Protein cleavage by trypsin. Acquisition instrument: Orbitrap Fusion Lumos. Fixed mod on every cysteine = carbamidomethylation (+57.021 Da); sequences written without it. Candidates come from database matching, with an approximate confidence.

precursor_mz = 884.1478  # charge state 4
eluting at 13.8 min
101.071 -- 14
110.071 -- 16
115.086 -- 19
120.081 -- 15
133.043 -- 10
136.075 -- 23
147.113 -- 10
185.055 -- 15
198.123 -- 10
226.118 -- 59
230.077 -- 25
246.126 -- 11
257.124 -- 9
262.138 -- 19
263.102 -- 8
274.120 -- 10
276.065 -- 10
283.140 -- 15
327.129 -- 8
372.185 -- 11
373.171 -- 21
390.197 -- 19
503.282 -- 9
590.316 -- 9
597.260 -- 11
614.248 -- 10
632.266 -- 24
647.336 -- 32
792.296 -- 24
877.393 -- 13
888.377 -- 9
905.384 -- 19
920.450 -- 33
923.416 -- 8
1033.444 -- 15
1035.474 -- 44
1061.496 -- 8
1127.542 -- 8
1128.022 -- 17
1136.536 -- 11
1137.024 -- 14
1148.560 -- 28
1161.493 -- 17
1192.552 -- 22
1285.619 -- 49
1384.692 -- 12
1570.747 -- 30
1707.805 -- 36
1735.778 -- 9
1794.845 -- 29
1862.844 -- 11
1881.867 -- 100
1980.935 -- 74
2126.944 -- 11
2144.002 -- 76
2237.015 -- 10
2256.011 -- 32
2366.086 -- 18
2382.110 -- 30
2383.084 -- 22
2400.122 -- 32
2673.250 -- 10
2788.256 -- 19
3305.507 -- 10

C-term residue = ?
Residue: lysine (K).

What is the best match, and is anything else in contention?
DNPQGSFDCIQQYVSSHGEVHLDCLGSIQDK
Estimated probability: 0.99

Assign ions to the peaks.
101.071 [imm(Q)], 110.071 [imm(H)], 120.081 [imm(F)], 133.043 [imm(C(cam))], 136.075 [imm(Y)], 147.113 [y1], 198.123 [PQ-CO internal], 226.118 [PQ internal], 230.077 [b2], 246.126 [CI-CO internal], 257.124 [QQ internal], 262.138 [y2], 263.102 [FD internal], 274.120 [CI internal], 276.065 [DC internal], 283.140 [PQG internal], 327.129 [b3], 372.185 [y3-H2O], 373.171 [y3-NH3], 390.197 [y3], 503.282 [y4], 590.316 [y5], 632.266 [PQGSFD internal], 647.336 [y6], 920.450 [y8], 1035.474 [y9], 1127.542 [y20-H2O++], 1128.022 [y20-NH3++], 1136.536 [y20++], 1148.560 [y10], 1285.619 [y11], 1384.692 [y12], 1570.747 [y14], 1707.805 [y15], 1794.845 [y16], 1881.867 [y17], 1980.935 [y18], 2144.002 [y19], 2382.110 [y21-H2O], 2383.084 [y21-NH3], 2400.122 [y21], 2673.250 [y23], 2788.256 [y24]

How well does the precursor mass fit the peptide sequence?
The m/z calculates to 884.1479, so the error is -0.1 ppm.

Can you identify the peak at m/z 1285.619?
Ion y11 is the peak at m/z 1285.619: the last 11 residues (HLDCLGSIQDK), charge 1+.

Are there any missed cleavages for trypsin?
No site was missed.